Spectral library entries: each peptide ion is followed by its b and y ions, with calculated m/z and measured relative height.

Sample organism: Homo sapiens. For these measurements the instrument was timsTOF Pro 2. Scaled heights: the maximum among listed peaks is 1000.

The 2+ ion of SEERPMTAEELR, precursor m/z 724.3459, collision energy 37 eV
- m/z 288.20, intensità 1000 [y2]
- m/z 502.23, intensità 128 [b4]
- m/z 546.29, intensità 539 [y4]
- m/z 617.33, intensità 654 [y5]
- m/z 718.37, intensità 192 [y6]
- m/z 849.41, intensità 321 [y7]
- m/z 902.40, intensità 173 [b8]
- m/z 946.47, intensità 494 [y8]
- m/z 1160.49, intensità 269 [b10]

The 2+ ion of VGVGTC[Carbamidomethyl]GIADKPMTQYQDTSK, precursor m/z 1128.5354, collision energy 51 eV
- m/z 313.19, intensità 674 [b4]
- m/z 450.22, intensità 674 [y4]
- m/z 578.28, intensità 319 [y5]
- m/z 741.34, intensità 406 [y6]
- m/z 744.37, intensità 1000 [b8]
- m/z 815.41, intensità 384 [b9]
- m/z 869.40, intensità 797 [y7]
- m/z 930.43, intensità 515 [b10]
- m/z 1058.53, intensità 138 [b11]
- m/z 1198.54, intensità 377 [y10]
- m/z 1326.64, intensità 196 [y11]
- m/z 1387.67, intensità 246 [b14]
- m/z 1441.66, intensità 486 [y12]
- m/z 1512.70, intensità 65 [y13]

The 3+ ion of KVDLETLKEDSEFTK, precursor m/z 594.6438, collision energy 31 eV
- m/z 343.20, intensità 385 [b3]
- m/z 395.23, intensità 313 [y3]
- m/z 492.24, intensità 177 [y8(2+)]
- m/z 524.27, intensità 574 [y4]
- m/z 548.78, intensità 296 [y9(2+)]
- m/z 585.32, intensità 342 [b5]
- m/z 586.31, intensità 577 [b10(2+)]
- m/z 611.30, intensità 214 [y5]
- m/z 686.37, intensità 116 [b6]
- m/z 726.33, intensità 232 [y6]
- m/z 777.88, intensità 365 [y13(2+)]
- m/z 799.46, intensità 168 [b7]
- m/z 827.41, intensità 339 [y14(2+)]
- m/z 855.37, intensità 1000 [y7]
- m/z 983.47, intensità 377 [y8]
- m/z 1197.60, intensità 223 [y10]
- m/z 1326.64, intensità 64 [y11]

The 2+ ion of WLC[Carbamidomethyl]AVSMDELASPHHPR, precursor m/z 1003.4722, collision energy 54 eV
- m/z 272.17, intensità 637 [y2]
- m/z 409.23, intensità 637 [y3]
- m/z 460.20, intensità 600 [b3]
- m/z 531.24, intensità 622 [b4]
- m/z 630.31, intensità 422 [b5]
- m/z 643.34, intensità 748 [y5]
- m/z 717.34, intensità 533 [b6]
- m/z 730.37, intensità 1000 [y6]
- m/z 801.41, intensità 341 [y7]
- m/z 1043.54, intensità 355 [y9]
- m/z 1158.57, intensità 200 [y10]
- m/z 1376.64, intensità 407 [y12]